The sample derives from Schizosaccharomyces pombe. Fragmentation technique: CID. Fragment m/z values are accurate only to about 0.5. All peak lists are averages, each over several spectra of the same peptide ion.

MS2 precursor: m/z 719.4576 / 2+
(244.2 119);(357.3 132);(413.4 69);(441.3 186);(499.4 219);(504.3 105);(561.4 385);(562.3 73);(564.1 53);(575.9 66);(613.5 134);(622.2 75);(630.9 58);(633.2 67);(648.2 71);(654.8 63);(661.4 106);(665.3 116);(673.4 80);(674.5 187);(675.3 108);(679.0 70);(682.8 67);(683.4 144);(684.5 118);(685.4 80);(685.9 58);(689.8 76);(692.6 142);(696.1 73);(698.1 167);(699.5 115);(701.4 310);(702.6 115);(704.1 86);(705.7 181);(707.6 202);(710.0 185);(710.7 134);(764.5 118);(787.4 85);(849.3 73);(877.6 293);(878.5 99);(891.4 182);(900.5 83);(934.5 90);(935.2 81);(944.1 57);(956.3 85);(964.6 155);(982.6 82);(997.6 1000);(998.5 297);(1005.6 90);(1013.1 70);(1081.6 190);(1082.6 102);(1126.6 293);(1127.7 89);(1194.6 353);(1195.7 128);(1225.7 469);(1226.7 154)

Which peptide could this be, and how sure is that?
LVVEPLLLGFLPK [high]

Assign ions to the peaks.
997.6 is y9, 1225.7 is y11, 561.4 is y5, 1194.6 is b11, 998.5 is y9 M+1, 877.6 is b8, 1126.6 is y10, 499.4 is y9^2, 1081.6 is b10, 674.5 is y6, 441.3 is b4, 1226.7 is y11 M+1, 710.7 is precursor-H2O^2, 613.5 is y11^2, 357.3 is y3, 1195.7 is b11 M+1, 244.2 is y2, 764.5 is b7, 504.3 is y4, 1082.6 is b10 M+1, 878.5 is b8 M+1, 934.5 is b9, 1127.7 is y10 M+1, 787.4 is y7, 900.5 is y8, 562.3 is y5 M+1, 413.4 is a4, 633.2 is b6-H2O, 564.1 is y10^2

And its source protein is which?
GPI mannosyltransferase 2 subunit C167.09 (SPAC167.09, C6Y4B3), residues 136 to 148.

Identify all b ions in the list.
b4, b7, b8, b9, b10 and b11.